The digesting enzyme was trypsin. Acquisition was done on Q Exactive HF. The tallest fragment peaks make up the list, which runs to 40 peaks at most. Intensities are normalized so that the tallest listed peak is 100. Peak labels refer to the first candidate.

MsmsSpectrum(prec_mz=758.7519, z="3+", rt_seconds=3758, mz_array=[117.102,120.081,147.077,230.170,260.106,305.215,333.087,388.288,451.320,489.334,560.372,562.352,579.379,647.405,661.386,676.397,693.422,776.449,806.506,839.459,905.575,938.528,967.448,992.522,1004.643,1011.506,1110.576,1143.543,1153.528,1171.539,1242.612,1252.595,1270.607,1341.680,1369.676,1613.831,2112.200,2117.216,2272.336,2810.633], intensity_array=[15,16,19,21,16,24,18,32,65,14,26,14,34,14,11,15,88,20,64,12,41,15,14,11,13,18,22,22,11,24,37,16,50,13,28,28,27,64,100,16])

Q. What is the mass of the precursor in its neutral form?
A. 2273.234 Da = 3 × (m/z − 1.00728).

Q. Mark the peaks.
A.
| m/z | ion |
|---|---|
| 120.081 | Imm-F |
| 260.106 | b2+ |
| 305.215 | intact tag |
| 333.087 | int C[Carbamidomethyl]GD |
| 451.320 | y1+ |
| 562.352 | y2-NH3+ |
| 579.379 | y2+ |
| 676.397 | y3-NH3+ |
| 693.422 | y3+ |
| 806.506 | y4+ |
| 905.575 | y5+ |
| 1004.643 | y6+ |
| 1242.612 | a9+ |
| 1252.595 | b9-H2O+ |
| 1270.607 | b9+ |
| 1341.680 | a10+ |
| 1369.676 | b10+ |

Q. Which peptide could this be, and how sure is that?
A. VC[Carbamidomethyl]GDSDK[TMTpro]GFVVINQK[TMTpro]
How sure: firm, 99%

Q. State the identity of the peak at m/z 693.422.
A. The peak at m/z 693.422 is y3+: the last 3 residues (NQK), charge 1+.